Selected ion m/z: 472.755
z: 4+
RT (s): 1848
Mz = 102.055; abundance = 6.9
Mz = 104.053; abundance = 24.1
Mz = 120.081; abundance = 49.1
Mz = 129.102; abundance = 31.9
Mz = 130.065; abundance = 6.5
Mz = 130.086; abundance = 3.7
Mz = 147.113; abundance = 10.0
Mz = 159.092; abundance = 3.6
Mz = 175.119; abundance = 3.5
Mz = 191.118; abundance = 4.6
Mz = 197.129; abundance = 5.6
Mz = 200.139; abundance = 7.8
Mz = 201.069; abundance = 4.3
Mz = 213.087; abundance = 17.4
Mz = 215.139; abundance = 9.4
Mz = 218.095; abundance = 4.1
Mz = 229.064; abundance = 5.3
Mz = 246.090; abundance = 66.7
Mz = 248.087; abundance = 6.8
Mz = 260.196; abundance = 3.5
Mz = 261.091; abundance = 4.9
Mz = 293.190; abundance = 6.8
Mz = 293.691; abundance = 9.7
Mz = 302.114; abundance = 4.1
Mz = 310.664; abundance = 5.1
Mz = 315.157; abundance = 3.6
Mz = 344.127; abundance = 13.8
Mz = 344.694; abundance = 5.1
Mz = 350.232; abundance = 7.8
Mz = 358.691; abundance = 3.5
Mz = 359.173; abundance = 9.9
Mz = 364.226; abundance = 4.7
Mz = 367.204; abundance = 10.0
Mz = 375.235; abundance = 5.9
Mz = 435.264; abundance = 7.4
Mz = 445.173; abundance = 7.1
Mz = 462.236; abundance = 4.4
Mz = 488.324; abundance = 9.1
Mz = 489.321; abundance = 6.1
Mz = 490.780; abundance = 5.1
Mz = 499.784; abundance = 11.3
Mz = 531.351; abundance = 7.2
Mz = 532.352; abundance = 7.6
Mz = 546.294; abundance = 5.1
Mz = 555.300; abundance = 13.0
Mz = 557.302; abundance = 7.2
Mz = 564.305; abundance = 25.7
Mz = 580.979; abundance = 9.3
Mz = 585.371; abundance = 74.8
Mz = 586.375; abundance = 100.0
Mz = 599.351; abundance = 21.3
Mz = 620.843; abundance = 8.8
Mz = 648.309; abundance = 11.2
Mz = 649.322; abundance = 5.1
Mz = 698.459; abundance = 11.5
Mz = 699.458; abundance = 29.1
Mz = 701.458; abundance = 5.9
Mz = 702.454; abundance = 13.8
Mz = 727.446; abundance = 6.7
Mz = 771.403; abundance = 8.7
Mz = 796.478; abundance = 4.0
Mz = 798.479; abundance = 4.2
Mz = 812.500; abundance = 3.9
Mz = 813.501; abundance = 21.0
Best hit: FAKDWLEEAAKGAPNLK (very strong)
Elemental formula: C87H134N22O25 | Share of listed intensity explained: 32% | Taxon: Akkermansia muciniphila | Observed mass: 1886.991 Da | Order not shown by the fragments: G12-N15
Fragment matches: 102.055 Imm-E; 120.081 Imm-F; 129.102 y1-H2O; 130.086 y1-NH3; 147.113 y1; 159.092 Imm-W; 191.118 a2; 260.196 y2; 364.226 y7++; 435.264 y9++; 462.236 b4; 490.780 y10-H2O++; 499.784 y10++; 555.300 y11-H2O++; 557.302 y15+++; 564.305 y11++; 580.979 y16+++; 599.351 y6; 620.843 y12++; 648.309 b5; 727.446 y7; 771.403 y14++; 798.479 y8

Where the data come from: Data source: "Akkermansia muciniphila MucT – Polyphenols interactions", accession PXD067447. Organism of origin: Akkermansia muciniphila ATCC BAA-835. Conditions of this sample: strain: MucT (ATCC BAA-835); material: cells; medium: basal medium; treatment: vehicle control; time: 21 h. Peptides were generated by digestion with trypsin. The fragmentation method was HCD, and the measurements were made on Orbitrap Exploris 480.